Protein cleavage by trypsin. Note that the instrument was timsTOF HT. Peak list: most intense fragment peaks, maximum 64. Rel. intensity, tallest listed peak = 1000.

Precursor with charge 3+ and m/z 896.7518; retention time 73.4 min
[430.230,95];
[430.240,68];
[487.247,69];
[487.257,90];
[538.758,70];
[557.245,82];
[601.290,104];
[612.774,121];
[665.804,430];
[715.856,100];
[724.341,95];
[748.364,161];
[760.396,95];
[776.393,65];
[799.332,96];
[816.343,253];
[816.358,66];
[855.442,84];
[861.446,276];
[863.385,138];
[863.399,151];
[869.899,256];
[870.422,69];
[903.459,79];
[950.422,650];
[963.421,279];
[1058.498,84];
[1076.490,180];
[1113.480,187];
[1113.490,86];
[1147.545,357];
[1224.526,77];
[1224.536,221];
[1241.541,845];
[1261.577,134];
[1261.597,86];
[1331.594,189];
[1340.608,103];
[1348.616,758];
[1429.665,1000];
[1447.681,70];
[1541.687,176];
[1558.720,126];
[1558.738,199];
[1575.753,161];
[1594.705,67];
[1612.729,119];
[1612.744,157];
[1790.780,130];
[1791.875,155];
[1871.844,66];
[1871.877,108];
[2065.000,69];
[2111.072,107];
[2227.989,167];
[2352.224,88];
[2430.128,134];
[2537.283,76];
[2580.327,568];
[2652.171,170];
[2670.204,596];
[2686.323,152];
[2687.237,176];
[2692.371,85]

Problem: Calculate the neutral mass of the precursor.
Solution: First m/z − 1.00728, then × 3: 2687.234 Da.

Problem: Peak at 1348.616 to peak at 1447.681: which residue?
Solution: A gap of 99.065 fits valine (V), residue mass 99.068.

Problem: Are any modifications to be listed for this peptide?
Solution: No modifications to list.

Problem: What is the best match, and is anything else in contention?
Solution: NGSGAGGDSIFLANSVQYSDFNGPGEK
P(correct): 0.99

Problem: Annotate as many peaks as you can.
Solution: 430.230 = y4, 487.247 = y5, 557.245 = y10^2, 601.290 = y6, 748.364 = y7, 799.332 = b10-NH3, 816.343 = b10, 863.385 = y8, 863.399 = y16^2, 950.422 = y9, 963.421 = b11, 1058.498 = b12-H2O, 1076.490 = b12, 1113.490 = y10, 1147.545 = b13, 1224.526 = y11-NH3, 1241.541 = y11, 1261.577 = b14, 1331.594 = b15-NH3, 1340.608 = y12, 1348.616 = b15, 1429.665 = b16-H2O, 1447.681 = b16, 1541.687 = y14, 1558.720 = b17-NH3, 1575.753 = b17, 1594.705 = y15-H2O, 1612.729 = y15, 2227.989 = y21-NH3, 2430.128 = y24